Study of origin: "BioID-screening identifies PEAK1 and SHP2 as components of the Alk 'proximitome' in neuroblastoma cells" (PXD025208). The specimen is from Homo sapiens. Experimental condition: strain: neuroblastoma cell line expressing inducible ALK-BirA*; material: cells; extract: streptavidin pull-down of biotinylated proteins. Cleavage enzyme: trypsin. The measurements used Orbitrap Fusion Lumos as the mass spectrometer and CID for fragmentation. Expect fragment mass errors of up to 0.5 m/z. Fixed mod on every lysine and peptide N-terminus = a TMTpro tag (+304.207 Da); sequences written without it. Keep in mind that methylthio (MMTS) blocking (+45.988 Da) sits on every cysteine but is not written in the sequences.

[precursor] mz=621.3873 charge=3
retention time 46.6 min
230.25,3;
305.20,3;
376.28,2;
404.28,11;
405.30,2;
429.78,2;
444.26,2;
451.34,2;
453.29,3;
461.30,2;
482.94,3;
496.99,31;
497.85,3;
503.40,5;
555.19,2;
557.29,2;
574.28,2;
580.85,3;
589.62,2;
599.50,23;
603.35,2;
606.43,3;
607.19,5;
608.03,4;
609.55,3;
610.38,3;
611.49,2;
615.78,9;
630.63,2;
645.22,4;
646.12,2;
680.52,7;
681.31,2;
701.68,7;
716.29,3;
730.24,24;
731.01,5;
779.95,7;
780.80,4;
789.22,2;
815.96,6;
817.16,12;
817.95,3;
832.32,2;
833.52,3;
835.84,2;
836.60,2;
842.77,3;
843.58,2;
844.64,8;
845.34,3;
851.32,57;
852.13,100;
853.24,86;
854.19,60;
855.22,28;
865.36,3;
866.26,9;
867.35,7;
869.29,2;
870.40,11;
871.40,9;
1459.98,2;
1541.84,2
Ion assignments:
404.28: y3 or b1
461.30: y4
496.99: b4^2
503.40: b2
580.85: b6^2
615.78: precursor-H2O^3
645.22: b7^2
680.52: y10^2
701.68: b8^2
730.24: y11^2 or b9^2
844.64: b11^2
870.40: y8
Proposed sequence: VVGKPAQLGTQR (99%)
Molecular formula: C70[13C]14H146N20[15N]4O22
Bond coverage: 6 of 11
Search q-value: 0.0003
Species: Homo sapiens